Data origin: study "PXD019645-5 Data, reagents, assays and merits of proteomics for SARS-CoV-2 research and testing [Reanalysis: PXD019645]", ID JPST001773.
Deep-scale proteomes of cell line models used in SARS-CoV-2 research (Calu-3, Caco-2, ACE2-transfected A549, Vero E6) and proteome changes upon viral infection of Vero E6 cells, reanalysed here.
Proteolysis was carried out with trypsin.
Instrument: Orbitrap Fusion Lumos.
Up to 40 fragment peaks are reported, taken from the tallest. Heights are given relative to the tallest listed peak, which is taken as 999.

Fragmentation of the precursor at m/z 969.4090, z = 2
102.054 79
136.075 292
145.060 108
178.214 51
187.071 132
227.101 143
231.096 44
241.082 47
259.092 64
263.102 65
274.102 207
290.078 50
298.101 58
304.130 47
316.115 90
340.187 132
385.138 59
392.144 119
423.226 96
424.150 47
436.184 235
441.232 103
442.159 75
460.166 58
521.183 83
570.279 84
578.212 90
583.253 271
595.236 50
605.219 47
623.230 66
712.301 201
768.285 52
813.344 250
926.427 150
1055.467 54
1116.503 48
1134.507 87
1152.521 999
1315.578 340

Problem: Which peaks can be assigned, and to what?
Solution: immonium E = 102.054, immonium Y = 136.075, b_2 = 145.060, int GE = 187.071, int PE = 227.101, int TE = 231.096, int EE-H2O = 241.082, int EE = 259.092, b_3 = 274.102, int C[Carbamidomethyl]E = 290.078, int GEE-H2O = 298.101, int GEE = 316.115, int PEL = 340.187, b_4-H2O = 385.138, y_3 = 436.184, int PELT = 441.232, b_5-H2O = 442.159, b_5 = 460.166, int PELTE = 570.279, y_4 = 583.253, a_6 = 595.236, b_6-H2O = 605.219, b_6 = 623.230, y_5 = 712.301, b_7-H2O = 768.285, y_6 = 813.344, y_7 = 926.427, y_8 = 1055.467, y_9-H2O = 1134.507, y_9 = 1152.521, y_10 = 1315.578

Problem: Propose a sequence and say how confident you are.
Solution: {"SGEEGYYPELTEFC[Carbamidomethyl]EK": "99%"}

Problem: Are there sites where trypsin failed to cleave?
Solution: None were missed.

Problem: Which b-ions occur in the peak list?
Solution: b2, b3, b5 and b6.

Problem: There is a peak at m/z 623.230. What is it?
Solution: Assignment for m/z 623.230: b_6, i.e. the first 6 residues (SGEEGY), charge 1+.